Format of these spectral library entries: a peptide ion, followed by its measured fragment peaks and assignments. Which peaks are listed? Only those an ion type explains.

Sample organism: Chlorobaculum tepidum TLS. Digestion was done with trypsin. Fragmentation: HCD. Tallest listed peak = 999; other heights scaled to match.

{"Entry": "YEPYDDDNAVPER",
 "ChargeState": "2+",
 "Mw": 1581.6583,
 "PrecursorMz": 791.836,
 "productMz": [233.128,261.123,265.118,293.113,384.189,401.214,491.176,500.281,571.319,645.783,685.362,800.390,915.416,1030.443,1193.505,1290.558],
 "rel_int": [595,187,397,174,264,999,145,133,106,239,597,268,338,971,748,804],
 "label": ["internal PY-CO","internal PY","a(2)+","b(2)+","y(3)-NH3+","y(3)+","internal PYDD","y(4)+","y(5)+","y(11)++","y(6)+","y(7)+","y(8)+","y(9)+","y(10)+","y(11)+"]}
Est. probability: 99%

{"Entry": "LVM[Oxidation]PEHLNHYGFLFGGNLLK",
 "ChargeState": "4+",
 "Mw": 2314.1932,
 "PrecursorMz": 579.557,
 "productMz": [185.165,213.159,229.093,247.111,260.197,342.176,360.195,368.160,373.281,376.162,436.545,487.326,544.272,544.346,601.367,654.314,727.846,728.349,748.435,861.517,978.511,1065.607],
 "rel_int": [677,273,197,89,159,128,263,63,83,61,93,79,120,158,999,426,197,357,846,160,144,211],
 "label": ["a(2)+","b(2)+","internal GGN","internal VM[Oxidation]","y(2)+","internal GGNL","b(3)+","internal YGF","y(3)+","internal FGGN","b(11)+++","y(4)+","b(9)++","y(5)+","y(6)+","b(11)++","b(12)++","internal PEHLNH","y(7)+","y(8)+","y(17)++","y(10)+"]}
Est. probability: 99%

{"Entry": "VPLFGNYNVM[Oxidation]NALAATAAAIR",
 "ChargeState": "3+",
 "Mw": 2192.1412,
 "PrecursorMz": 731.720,
 "productMz": [183.149,185.128,197.128,211.144,262.085,271.177,315.167,333.123,359.239,361.151,430.278,457.279,501.315,602.361,673.399,692.338,726.425,744.436,791.407,857.521,888.429,905.451,928.559,1004.518,1042.600,1151.560],
 "rel_int": [160,176,256,118,218,56,46,75,92,50,112,67,155,287,541,52,89,999,98,691,112,323,111,480,182,104],
 "label": ["internal PL-CO","internal AL","b(2)+","internal PL","internal M[Oxidation]N","y(2)-NH3+","internal AATA","internal M[Oxidation]NA","y(3)+","internal NVM[Oxidation]","y(4)+","b(4)+","y(5)+","y(6)+","y(7)+","internal PLFGNY","y(8)-H2O+","y(8)+","b(7)+","y(9)+","b(8)-NH3+","b(8)+","y(10)+","b(9)+","y(11)+","b(10)+"]}
Est. probability: 99%

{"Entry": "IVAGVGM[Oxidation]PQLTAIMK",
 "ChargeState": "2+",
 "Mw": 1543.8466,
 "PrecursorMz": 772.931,
 "productMz": [185.165,205.064,213.160,214.119,215.138,226.118,228.134,242.150,278.153,313.223,339.203,341.218,451.262,462.274,511.288,563.318,624.372,676.401,883.512,901.517,1041.576,1105.574,1197.666,1261.660,1268.708,1332.699],
 "rel_int": [646,73,437,71,67,155,189,87,178,66,95,206,57,82,133,125,152,75,63,999,335,302,91,125,161,211],
 "label": ["a(2)+","internal GM[Oxidation]","b(2)+","internal GVG","internal LT","internal PQ","internal VAG","internal QL","y(2)+","a(4)+","internal PQL","b(4)+","y(8)++","y(4)+","internal PQLTA","y(5)+","internal PQLTAI","y(6)+","y(8)-H2O+","y(8)+","y(10)-CH4SO+","y(10)+","y(12)-CH4SO+","y(12)+","y(13)-CH4SO+","y(13)+"]}
Est. probability: 99%